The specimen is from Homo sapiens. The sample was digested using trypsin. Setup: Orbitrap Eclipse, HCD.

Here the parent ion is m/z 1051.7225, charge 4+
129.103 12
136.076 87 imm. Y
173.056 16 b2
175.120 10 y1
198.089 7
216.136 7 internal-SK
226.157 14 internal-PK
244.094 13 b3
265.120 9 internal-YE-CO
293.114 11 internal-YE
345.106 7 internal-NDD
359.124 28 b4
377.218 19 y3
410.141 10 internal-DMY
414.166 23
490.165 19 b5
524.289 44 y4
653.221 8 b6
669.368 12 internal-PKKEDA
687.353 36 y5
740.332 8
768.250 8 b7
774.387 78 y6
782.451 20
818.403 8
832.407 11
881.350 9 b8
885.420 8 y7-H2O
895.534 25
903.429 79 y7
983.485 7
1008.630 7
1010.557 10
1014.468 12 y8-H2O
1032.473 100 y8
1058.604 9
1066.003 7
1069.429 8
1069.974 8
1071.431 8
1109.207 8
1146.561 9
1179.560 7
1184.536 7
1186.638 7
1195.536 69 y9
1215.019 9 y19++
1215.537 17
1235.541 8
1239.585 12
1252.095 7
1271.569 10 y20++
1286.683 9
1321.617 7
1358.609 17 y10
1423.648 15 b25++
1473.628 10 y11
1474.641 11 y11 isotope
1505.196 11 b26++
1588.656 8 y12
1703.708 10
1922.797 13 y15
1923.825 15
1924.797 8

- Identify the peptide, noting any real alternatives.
  GDADMYDLPKKEDALLYQSKGYNDDYYEESYFTTR (near certain)